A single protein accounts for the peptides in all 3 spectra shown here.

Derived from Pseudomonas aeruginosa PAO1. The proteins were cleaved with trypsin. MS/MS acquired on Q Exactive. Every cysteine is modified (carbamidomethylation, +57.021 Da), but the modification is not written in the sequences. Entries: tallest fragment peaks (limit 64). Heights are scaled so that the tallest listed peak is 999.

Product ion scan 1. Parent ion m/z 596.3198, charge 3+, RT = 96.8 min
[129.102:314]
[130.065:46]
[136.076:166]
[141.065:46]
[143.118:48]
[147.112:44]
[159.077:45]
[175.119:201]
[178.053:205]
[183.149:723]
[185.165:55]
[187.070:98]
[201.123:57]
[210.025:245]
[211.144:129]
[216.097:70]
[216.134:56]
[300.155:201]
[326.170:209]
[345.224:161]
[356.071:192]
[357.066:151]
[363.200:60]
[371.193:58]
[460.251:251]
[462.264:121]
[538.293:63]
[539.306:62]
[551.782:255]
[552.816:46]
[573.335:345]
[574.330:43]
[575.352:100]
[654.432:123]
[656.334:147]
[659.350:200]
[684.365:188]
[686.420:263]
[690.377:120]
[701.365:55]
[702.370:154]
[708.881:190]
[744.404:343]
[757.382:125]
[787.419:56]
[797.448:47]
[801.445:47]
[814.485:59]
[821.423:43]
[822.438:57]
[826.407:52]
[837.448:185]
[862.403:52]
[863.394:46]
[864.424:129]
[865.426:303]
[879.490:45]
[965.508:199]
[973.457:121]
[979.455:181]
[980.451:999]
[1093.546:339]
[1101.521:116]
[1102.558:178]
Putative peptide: ADLAVSKHQFDIVSTR (prob. 99%)
Annotation: {"y1": 175.119, "y3": 363.200, "y4": 462.264, "y5": 575.352, "y6": 690.377, "y7": 837.448, "y8": 965.508, "y9": 1102.558, "y9^2": 551.782, "y11^2": 659.350, "y12^2": 708.881, "y13^2": 744.404, "b2": 187.070, "b3": 300.155, "b4": 371.193, "b8": 822.438, "a2": 159.077}

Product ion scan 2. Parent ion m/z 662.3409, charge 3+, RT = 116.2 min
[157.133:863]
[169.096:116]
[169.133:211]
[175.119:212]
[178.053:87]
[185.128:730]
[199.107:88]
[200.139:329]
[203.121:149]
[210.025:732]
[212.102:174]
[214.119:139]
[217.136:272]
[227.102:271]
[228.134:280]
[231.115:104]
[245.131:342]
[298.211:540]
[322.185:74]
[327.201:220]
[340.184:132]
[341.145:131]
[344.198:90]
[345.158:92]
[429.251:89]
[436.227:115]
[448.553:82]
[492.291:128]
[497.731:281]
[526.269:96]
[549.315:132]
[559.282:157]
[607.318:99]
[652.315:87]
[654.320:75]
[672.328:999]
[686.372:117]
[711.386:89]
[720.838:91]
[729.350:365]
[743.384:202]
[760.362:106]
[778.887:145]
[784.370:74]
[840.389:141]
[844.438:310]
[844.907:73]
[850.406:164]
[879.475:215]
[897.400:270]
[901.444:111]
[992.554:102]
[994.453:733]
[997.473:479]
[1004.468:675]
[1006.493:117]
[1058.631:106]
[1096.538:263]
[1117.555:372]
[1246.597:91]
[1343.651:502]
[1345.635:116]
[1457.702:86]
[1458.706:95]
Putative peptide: AILMVNPEICTGHLNFR (prob. 99%)
Annotation: {"y1": 175.119, "y2": 322.185, "y3": 436.227, "y4": 549.315, "y5": 686.372, "y6": 743.384, "y7": 844.438, "y8": 1004.468, "y9": 1117.555, "y9^2": 559.282, "y10": 1246.597, "y11": 1343.651, "y11^2": 672.328, "y12": 1457.702, "y12^2": 729.350, "y13^2": 778.887, "b2": 185.128, "b3": 298.211, "b4": 429.251, "y12-NH3^2": 720.838, "a2": 157.133, "int(PE-CO)": 199.107, "int(LN-CO)": 200.139, "int(MV-CO)": 203.121, "int(NP)": 212.102, "int(VN)": 214.119, "int(LM-CO)": 217.136, "int(PE)": 227.102, "int(LN)": 228.134, "int(MV)": 231.115, "int(LM)": 245.131, "int(PEI)": 340.184, "int(NPE)": 341.145, "int(LMV)": 344.198, "int(MVN)": 345.158, "y12 13C": 1458.706}

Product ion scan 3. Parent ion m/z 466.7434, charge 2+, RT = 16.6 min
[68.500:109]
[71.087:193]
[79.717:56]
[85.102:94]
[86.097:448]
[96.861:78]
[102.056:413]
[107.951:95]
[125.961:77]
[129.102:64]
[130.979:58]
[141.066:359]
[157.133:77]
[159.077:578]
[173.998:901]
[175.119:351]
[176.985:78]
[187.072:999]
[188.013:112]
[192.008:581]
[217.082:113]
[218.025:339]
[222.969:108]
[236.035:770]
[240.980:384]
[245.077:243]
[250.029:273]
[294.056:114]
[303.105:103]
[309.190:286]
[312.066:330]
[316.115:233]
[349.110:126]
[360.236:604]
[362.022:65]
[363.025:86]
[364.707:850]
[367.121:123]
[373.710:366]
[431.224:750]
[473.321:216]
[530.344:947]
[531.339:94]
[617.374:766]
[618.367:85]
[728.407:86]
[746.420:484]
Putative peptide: ADESGIGKR (prob. 99%)
Annotation: {"y1": 175.119, "y3": 360.236, "y4": 473.321, "y5": 530.344, "y6": 617.374, "y6^2": 309.190, "y7": 746.420, "y7^2": 373.710, "y8^2": 431.224, "b2": 187.072, "b3": 316.115, "y7-H2O": 728.407, "y7-H2O^2": 364.707, "a2": 159.077, "int(ES)": 217.082, "int(DE)": 245.077, "imm. L/I": 86.097, "imm. E": 102.056}

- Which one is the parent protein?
  Beta-ketodecanoyl-[acyl-carrier-protein] synthase (PA3286, Q9HYV7).

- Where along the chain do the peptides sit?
  AILMVNPEICTGHLNFR (154-170), ADLAVSKHQFDIVSTR (190-205), ADESGIGKR (224-232).

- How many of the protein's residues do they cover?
  Covered residues: 42/350 (12%).